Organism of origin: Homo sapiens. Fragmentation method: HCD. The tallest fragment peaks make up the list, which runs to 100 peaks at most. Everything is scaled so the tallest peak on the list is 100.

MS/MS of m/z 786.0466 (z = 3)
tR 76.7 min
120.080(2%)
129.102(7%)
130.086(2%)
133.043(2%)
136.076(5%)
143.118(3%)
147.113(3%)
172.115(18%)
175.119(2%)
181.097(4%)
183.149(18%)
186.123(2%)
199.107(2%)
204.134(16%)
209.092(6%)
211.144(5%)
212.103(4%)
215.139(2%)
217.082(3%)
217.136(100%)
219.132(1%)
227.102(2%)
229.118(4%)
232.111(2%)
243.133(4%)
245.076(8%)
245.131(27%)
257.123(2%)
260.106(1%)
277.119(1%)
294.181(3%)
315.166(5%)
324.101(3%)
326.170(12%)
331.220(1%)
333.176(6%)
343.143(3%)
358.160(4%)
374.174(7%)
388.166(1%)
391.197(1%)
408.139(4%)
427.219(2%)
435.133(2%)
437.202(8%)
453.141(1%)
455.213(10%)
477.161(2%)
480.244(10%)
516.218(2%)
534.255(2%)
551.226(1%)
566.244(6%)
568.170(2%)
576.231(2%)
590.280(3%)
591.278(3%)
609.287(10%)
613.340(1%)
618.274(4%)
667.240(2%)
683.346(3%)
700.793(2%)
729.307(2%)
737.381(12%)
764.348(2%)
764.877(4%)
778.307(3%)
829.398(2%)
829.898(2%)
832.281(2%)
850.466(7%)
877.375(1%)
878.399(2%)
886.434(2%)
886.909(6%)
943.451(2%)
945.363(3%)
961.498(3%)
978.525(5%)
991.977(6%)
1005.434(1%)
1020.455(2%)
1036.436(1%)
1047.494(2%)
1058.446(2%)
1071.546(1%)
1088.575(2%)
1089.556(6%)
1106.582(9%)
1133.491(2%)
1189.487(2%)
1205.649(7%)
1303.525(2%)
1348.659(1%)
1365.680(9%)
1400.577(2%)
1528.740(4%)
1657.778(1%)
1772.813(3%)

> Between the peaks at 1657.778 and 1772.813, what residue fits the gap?
Gap: 115.035 | Match: aspartate (D) | Residue mass: 115.027

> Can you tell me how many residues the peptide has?
The peptide is 19 residues long.

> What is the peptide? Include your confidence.
* MIEPIDEYC[+57.0215]VQQLKEFEGK (0.99)

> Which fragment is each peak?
{"120.080": "immonium F", "129.102": "y1-H2O", "130.086": "y1-NH3", "133.043": "immonium C(cam)", "136.076": "immonium Y", "147.113": "y1", "183.149": "PI-CO internal", "186.123": "y2-H2O", "199.107": "EP-CO internal", "204.134": "y2", "209.092": "EP-H2O internal", "211.144": "PI internal", "215.139": "IE-CO internal", "217.082": "DE-CO internal", "217.136": "a2", "227.102": "EP internal", "229.118": "ID internal", "232.111": "y4-NH3++", "243.133": "IE internal", "245.076": "DE internal", "245.131": "b2", "257.123": "QQ internal", "260.106": "C[+57.0215]V internal", "277.119": "EF internal", "315.166": "y3-H2O", "324.101": "YC[+57.0215] internal", "326.170": "PID internal", "333.176": "y3", "358.160": "IDE internal", "374.174": "b3", "388.166": "C[+57.0215]VQ internal", "408.139": "DEY internal", "435.133": "EYC[+57.0215]-H2O internal", "453.141": "EYC[+57.0215] internal", "455.213": "EPID internal", "480.244": "y4", "516.218": "C[+57.0215]VQQ internal", "534.255": "KEFE internal", "551.226": "YC[+57.0215]VQ internal", "568.170": "DEYC[+57.0215] internal", "591.278": "y5-H2O", "609.287": "y5", "618.274": "PIDEY internal", "683.346": "y11++", "737.381": "y6", "764.877": "y12++", "778.307": "PIDEYC[+57.0215] internal", "829.398": "y13++", "829.898": "y13++ iso1", "850.466": "y7", "878.399": "y14-NH3++", "886.909": "y14++", "943.451": "y15++", "961.498": "y8-NH3", "978.525": "y8", "991.977": "y16++", "1047.494": "y17-H2O++", "1088.575": "y9-H2O", "1089.556": "y9-NH3", "1106.582": "y9", "1205.649": "y10", "1348.659": "y11-NH3", "1365.680": "y11", "1528.740": "y12", "1657.778": "y13", "1772.813": "y14"}